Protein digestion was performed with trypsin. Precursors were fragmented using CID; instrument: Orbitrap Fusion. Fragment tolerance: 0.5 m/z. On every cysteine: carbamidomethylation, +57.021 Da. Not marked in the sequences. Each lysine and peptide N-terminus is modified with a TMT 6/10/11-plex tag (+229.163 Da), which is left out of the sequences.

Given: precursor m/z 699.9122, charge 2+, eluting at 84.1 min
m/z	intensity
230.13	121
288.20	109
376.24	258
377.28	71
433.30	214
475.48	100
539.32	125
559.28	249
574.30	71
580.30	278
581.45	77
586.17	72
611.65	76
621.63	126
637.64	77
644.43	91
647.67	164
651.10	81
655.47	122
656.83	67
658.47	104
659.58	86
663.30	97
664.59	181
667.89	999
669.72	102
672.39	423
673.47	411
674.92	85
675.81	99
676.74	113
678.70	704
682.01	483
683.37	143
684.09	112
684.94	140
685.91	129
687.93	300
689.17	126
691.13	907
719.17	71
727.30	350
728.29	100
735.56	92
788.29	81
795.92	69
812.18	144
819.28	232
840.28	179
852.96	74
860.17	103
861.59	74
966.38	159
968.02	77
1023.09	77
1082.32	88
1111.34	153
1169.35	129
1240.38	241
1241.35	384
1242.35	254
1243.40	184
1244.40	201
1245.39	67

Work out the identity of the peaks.
y1+ 376.24
y2+ 433.30
y3+ 580.30
y4+ 727.30
y5+ 840.28
y7+ 1082.32
b3+ 559.28
b4+ 672.39
b5+ 819.28
b6+ 966.38
precursor-H2O++ 691.13
y1+ M+1 377.28
y3+ M+1 581.45
y4+ M+1 728.29

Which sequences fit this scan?
SNQLFFGK
Assignment confidence: almost certain, 99%